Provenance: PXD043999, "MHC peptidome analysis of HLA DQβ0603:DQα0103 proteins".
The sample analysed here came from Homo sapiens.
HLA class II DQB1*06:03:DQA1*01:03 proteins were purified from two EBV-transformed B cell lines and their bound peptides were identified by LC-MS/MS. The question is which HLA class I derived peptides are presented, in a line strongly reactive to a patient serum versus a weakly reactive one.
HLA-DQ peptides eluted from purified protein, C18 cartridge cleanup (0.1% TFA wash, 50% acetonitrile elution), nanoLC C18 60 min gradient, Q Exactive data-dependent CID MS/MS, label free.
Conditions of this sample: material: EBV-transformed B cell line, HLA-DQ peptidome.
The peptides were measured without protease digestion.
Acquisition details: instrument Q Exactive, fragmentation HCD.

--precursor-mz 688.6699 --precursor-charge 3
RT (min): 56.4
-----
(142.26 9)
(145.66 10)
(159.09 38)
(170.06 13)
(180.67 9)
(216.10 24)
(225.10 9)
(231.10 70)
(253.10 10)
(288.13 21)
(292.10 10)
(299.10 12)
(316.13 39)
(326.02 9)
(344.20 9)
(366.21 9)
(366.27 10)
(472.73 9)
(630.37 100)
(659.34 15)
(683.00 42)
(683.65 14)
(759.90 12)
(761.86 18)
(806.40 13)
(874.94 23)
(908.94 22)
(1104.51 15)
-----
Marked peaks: imm. W at 159.09, y2 at 231.10, a2 at 288.13, b2 at 316.13, y6 at 659.34, precursor-NH3+++ at 683.00, y13++ at 761.86, y7 at 806.40, y15++ at 874.94, b15-NH3++ at 908.94, b9-NH3 at 1104.51
Candidate: WELLNHAQEHFGKDKPD
Posterior probability: 0.90
Other candidates: none close
Mods: none
Elemental formula: C93H134N26O28
Precursor error: +0.9 ppm
Explained intensity: 53%
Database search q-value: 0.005
Source protein: Serotransferrin (TF, Q29443)
Species: Bos taurus
Stretches of unproven order: W1-E2, N5-H10, G12-K15, P16-D17